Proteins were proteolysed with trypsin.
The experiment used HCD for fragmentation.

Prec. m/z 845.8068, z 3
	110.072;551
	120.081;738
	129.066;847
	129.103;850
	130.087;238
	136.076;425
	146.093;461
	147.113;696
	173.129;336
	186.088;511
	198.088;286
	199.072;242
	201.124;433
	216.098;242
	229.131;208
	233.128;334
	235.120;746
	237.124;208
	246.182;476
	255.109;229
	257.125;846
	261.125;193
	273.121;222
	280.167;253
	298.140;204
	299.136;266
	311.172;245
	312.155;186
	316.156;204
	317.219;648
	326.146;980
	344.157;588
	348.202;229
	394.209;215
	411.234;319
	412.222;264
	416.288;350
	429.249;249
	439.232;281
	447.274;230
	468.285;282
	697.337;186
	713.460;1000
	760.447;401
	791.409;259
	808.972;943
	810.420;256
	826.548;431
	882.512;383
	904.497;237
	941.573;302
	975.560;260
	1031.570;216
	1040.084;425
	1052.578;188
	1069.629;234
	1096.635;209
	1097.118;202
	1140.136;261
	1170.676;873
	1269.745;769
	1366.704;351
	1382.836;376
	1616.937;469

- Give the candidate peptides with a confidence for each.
  AGQSIESVFPHLVTQDLPSLVAVK
Estimated probability: 0.90

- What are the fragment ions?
  147.11 y(1), 246.18 y(2), 317.22 y(3), 416.29 y(4), 713.46 y(7), 826.55 y(8), 941.57 y(9), 1069.63 y(10), 1170.68 y(11), 1269.75 y(12), 1382.84 y(13), 760.45 y(14)(2+), 1616.94 y(15), 808.97 y(15)(2+), 882.51 y(16)(2+), 975.56 y(18)(2+), 1040.08 y(19)(2+), 1140.14 y(21)(2+), 129.07 b(2), 257.13 b(3), 344.16 b(4), 129.10 y(1)-H2O, 130.09 y(1)-NH3, 1031.57 y(19)-NH3(2+), 326.15 b(4)-H2O, 439.23 b(5)-H2O, 229.13 a(3), 173.13 int SI-CO, 186.09 int GQ, 198.09 int QS-H2O, 201.12 int SI, 216.10 int QS, 235.12 int PH, 255.11 int GQS-H2O, 273.12 int GQS, 348.20 int PHL, 447.27 int PHLV, 468.29 int PSLVA, 110.07 H immonium, 120.08 F immonium

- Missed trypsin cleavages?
  No missed sites.

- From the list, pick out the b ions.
  b2, b3 and b4.

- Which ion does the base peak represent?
  Peak at m/z 713.460, assigned y(7): the last 7 residues (PSLVAVK), charge 1+.

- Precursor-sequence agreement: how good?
  The calculated m/z equals 845.7988; accordingly, the error equals +9.5 ppm.